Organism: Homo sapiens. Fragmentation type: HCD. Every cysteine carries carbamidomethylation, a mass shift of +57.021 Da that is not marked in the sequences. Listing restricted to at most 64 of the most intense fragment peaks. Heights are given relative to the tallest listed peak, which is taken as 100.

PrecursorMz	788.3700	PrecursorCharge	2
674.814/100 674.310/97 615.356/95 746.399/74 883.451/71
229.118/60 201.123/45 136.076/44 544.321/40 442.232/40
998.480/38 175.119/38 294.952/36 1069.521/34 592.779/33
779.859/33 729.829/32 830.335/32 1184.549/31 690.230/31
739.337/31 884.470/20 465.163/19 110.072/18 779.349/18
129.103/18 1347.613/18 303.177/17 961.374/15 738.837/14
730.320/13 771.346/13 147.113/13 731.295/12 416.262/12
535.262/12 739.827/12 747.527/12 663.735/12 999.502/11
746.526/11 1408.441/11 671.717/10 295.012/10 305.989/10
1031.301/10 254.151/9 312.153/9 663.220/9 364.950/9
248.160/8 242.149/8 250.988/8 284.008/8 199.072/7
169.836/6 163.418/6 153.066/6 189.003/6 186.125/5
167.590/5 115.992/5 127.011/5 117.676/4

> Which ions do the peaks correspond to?
y_1 +R 175.12; y_2 +Q 303.18; y_3 +L 416.26; y_4 +Q 544.32; y_5 +A 615.36; y_6 +M 746.40; y_7 +H 883.45; y_7++ 442.23; y_8 +D 998.48; y_9 +A 1069.52; y_9++ 535.26; y_10 +D 1184.55; y_10++ 592.78; y_11 +Y 1347.61; y_11++ 674.31; y_12++ +E 738.84; b_2 +VE 229.12; b_7 830.34; b_8 +M 961.37; y_12-H2O++ 729.83; y_12-NH3++ 730.32; a_2 201.12; parent-NH3++ 779.86; QL internal 242.15; YDAD internal 465.16; immonium H 110.07; immonium Y 136.08; y_11++ isotope 674.81

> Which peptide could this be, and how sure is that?
VEYDADHMAQLQR
Reliability: firm, 99%
Other candidates: none found